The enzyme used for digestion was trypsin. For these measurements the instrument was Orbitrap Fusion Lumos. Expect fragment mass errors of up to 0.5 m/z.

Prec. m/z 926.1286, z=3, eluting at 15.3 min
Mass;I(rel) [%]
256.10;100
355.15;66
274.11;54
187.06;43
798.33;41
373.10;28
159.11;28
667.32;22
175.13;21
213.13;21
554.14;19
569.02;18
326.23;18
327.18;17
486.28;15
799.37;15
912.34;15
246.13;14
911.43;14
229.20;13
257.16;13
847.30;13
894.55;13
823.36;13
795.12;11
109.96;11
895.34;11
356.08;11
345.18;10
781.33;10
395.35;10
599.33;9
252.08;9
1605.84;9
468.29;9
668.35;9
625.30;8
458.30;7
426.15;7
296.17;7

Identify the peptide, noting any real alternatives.
DASVLPDLC[Carbamidomethyl]LSHANQLMIMLQNHR, high

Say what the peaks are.
* 175.13 = y1
* 426.15 = y3
* 554.14 = y4
* 667.32 = y5
* 798.33 = y6
* 911.43 = y7
* 1605.84 = y13
* 847.30 = y14++
* 187.06 = b2
* 274.11 = b3
* 373.10 = b4
* 486.28 = b5
* 781.33 = y6-NH3
* 256.10 = b3-H2O
* 355.15 = b4-H2O
* 468.29 = b5-H2O
* 159.11 = a2
* 246.13 = a3
* 345.18 = a4
* 458.30 = a5
* 894.55 = y15-H2O++ or y7-NH3
* 109.96 = imm. H
* 356.08 = b4-H2O isotope
* 668.35 = y5 isotope
* 799.37 = y6 isotope

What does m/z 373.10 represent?
The identity of the m/z 373.10 peak is b4: the first 4 residues (DASV), charge 1+.